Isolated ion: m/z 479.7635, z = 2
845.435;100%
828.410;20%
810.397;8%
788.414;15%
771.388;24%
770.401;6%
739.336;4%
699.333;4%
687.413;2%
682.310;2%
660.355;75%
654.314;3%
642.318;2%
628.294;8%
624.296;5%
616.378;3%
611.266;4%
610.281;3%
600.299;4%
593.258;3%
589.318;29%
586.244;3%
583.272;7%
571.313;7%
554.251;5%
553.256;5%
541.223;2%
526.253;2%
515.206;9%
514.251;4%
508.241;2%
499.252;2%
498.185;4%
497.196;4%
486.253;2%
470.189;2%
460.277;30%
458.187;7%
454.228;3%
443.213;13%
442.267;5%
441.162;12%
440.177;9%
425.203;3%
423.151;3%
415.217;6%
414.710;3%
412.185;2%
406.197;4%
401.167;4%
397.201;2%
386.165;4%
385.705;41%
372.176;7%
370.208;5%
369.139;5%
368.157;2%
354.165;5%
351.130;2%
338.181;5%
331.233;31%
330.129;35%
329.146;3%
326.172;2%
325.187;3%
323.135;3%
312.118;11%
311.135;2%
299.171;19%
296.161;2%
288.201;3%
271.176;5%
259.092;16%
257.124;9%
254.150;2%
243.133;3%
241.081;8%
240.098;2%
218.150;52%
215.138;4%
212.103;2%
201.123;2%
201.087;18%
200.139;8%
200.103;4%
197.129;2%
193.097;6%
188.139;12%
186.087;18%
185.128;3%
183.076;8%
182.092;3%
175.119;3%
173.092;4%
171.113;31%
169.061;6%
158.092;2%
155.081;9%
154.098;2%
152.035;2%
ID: LGQAEEIAK
Estimated confidence: confident
Modifications: none | Calculated mass: 957.5131 Da | Backbone bonds with an ion: 7 of 8 | From protein: 3-oxoacyl-[acyl-carrier-protein] reductase FabG (fabG, O54438) | Neutral mass: 957.512 Da | Stretches of unproven order: A8-K9
Explained peaks:
845.435  y8
660.355  y6
218.150  y2
385.705  y7-H2O²⁺
330.129  internal AEE
331.233  y3
171.113  b2
460.277  y4
589.318  y5
771.388  y7-NH3
828.410  y8-NH3
299.171  b3
201.087  internal AE
186.087  internal GQ
259.092  internal EE
788.414  y7
443.213  internal AEEI
312.118  internal AEE-H2O
257.124  internal GQA
628.294  b6
183.076  internal AE-H2O
200.139  y2-H2O
241.081  internal EE-H2O
372.176  internal EEI
458.187  internal QAEE
571.313  y5-H2O
770.401  y7-H2O
442.267  y4-H2O
271.176  a3
354.165  internal EEI-H2O
370.208  b4
173.092  internal AE-CO
611.266  b6-NH3
200.103  internal QA
386.165  internal GQAE
600.299  a6
215.138  internal EI-CO
610.281  b6-H2O
414.710  y8-NH3²⁺
329.146  internal QAE
243.133  internal EI
185.128  internal IA
311.135  internal QAE-H2O
158.092  internal GQ-CO
201.123  y2-NH3
499.252  b5

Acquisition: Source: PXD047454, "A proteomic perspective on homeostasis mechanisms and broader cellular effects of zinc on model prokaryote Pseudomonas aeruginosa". The material is from Pseudomonas aeruginosa PAO1. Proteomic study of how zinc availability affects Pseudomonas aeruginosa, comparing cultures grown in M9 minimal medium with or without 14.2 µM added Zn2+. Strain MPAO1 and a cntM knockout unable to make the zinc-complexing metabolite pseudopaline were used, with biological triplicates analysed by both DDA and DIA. Experimental condition: material: cells; medium: M9 minimal medium; time: 16 h (mid-log phase). The digestion used trypsin. Mass spectrometer used: Q Exactive.